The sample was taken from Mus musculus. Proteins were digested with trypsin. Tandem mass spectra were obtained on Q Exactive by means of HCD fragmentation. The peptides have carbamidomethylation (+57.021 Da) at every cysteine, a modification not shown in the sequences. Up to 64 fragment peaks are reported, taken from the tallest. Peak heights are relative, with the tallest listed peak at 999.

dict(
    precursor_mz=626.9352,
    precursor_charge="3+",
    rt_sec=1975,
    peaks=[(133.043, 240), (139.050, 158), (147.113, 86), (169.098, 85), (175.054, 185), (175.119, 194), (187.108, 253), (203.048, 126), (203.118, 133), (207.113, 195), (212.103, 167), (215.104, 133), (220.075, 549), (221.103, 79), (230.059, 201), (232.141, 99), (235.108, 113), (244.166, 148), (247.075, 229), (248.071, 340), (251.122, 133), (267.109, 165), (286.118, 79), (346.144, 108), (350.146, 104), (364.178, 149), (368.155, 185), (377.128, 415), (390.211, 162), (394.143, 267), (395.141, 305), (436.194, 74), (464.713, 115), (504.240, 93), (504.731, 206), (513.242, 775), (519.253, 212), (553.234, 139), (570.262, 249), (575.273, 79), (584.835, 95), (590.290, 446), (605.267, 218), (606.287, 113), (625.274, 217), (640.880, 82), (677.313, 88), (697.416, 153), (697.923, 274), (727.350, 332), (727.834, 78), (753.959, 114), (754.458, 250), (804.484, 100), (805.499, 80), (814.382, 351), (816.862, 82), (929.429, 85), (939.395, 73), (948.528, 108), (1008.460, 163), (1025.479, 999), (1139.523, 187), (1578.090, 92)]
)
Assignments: 133.04 = a1 | 175.12 = y1 | 187.11 = internal DV-CO | 207.11 = internal SF-CO | 212.10 = internal NP | 215.10 = internal DV | 220.08 = a2 | 230.06 = b2-H2O | 235.11 = internal SF | 247.08 = internal MD | 248.07 = b2 | 251.12 = y4-H2O²⁺ | 346.14 = internal MDV | 364.18 = y6²⁺ | 377.13 = b3-H2O | 390.21 = y3 | 394.14 = internal FMD | 395.14 = b3 | 436.19 = internal PNSH | 464.71 = y8²⁺ | 504.24 = y9-H2O²⁺ | 504.73 = y9-NH3²⁺ | 513.24 = y9²⁺ | 519.25 = y4 | 570.26 = y10²⁺ | 590.29 = y5 | 677.31 = y12²⁺ | 727.35 = y6 | 814.38 = y7 | 1008.46 = y9-NH3 | 1025.48 = y9 | 1139.52 = y10
First choice: CSFMDVNPNSHAEQSR 0.99
Formula: C75H115N25O28S2
Precursor error: +2.8 ppm
Cleavages seen: 12 of 15
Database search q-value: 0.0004